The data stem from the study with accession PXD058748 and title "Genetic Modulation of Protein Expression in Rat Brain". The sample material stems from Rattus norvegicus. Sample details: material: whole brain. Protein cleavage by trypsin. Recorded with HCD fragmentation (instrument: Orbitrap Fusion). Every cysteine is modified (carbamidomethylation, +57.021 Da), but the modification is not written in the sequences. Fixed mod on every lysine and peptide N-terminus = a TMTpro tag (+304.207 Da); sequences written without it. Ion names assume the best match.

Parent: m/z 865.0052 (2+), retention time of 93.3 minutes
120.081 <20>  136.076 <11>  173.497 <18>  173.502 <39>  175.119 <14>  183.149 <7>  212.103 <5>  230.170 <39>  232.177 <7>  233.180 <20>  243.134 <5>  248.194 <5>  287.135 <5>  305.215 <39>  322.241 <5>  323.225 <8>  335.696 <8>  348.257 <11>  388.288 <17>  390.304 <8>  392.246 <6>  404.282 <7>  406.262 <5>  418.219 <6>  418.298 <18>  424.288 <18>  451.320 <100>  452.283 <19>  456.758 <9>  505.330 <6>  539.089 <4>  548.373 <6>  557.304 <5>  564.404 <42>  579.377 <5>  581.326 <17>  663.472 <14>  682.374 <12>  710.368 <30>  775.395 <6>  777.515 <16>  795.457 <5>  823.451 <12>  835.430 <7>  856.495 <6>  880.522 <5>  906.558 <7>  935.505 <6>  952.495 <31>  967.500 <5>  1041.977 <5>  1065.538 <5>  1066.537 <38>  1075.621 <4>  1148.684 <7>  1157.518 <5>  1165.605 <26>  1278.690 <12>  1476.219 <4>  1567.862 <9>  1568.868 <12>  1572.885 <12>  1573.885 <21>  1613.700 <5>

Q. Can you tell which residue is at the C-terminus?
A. K = lysine.

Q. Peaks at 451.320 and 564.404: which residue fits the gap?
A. With a residue mass of 113.084, leucine or isoleucine (L/I) matches the gap of 113.084.

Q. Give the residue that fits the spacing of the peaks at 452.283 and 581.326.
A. The gap comes to 129.043. The residue that fits is glutamate (E), residue mass 129.043.

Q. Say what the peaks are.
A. 120.081 is immonium F, 243.134 is int(EL), 305.215 is tag ion, 424.288 is a1, 451.320 is y1, 452.283 is b1, 564.404 is y2, 581.326 is b2, 663.472 is y3, 682.374 is a3, 710.368 is b3, 777.515 is y4, 795.457 is a4, 823.451 is b4, 856.495 is parent-NH3++, 906.558 is y5, 952.495 is b5, 1066.537 is b6, 1148.684 is y7, 1165.605 is b7, 1278.690 is b8

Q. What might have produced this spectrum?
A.
1) FEELENVLK (99%)